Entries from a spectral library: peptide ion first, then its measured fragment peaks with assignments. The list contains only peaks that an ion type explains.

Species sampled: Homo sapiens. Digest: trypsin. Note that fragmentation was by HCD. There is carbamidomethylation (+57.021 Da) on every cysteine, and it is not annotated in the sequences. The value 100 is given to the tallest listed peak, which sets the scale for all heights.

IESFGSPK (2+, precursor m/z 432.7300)
120.082 7 imm F
129.103 15 y1-H2O
130.087 4 y1-NH3
147.113 10 y1
207.113 5 int SF-CO
215.140 64 a2
226.156 10 y2-H2O
235.109 4 int SF
243.135 30 b2
244.167 54 y2
292.131 3 int SFG
312.156 1 b3-H2O
330.166 2 b3
331.200 7 y3
370.211 9 y4-H2O
379.163 1 int SFGS
388.221 10 y4
423.724 1 precursor-H2O 2+
517.279 3 y5-H2O
535.291 11 y5
604.312 15 y6-H2O
622.322 100 y6
733.355 25 y7-H2O
751.365 57 y7
Reliability: confident

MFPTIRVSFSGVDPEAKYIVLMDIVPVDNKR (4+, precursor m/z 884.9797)
120.082 3 imm F
169.135 4 int VP-CO
175.121 6 y1
197.130 2 int VP
213.162 2 int IV
227.105 2 int PE
247.076 2 int MD
251.124 20 a2
279.119 4 b2
298.143 2 int PEA
360.162 6 int LMD
364.710 12 y6 2+
400.231 2 y3-NH3
414.245 2 y7 2+
417.261 15 y3
459.230 2 int VLMD
532.288 8 y4
554.297 3 int PVDNK
631.359 6 y5
702.388 3 int PEAKYI
711.388 4 y6-NH3
728.412 100 y6
827.481 14 y7
932.509 3 b8
940.570 6 y8
1037.594 2 y9-H2O
1050.588 2 y18 2+
1055.594 8 y9
1070.068 2 b19 2+
1070.563 3 b19 2+ iso1
1079.583 2 b9
1119.597 2 b20 2+
1120.101 3 b20 2+ iso1
1186.640 6 y10
1322.714 4 b12
1398.778 2 y12
1437.734 13 b13
Reliability: confident

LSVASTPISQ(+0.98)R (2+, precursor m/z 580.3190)
143.118 10 int VA-CO
159.113 12 int SV-CO
171.113 11 int VA
173.128 29 a2
175.119 15 y1
183.112 12 b2-H2O
183.148 2 int PI-CO
187.107 12 int SV
201.123 30 b2
211.145 2 int PI
240.134 4 int SVA-H2O
258.144 16 int SVA
282.181 57 b3-H2O
300.191 10 b3
301.168 2 y5 2+
342.685 3 y6-H2O 2+
343.235 2 a4
371.228 3 b4
391.195 8 y3
504.278 3 y4
584.302 8 y5-NH3
601.329 100 y5
702.377 31 y6
771.403 3 y7-H2O
789.408 94 y7
842.440 7 y8-H2O
860.444 76 y8
959.517 19 y9
1046.546 11 y10
Reliability: confident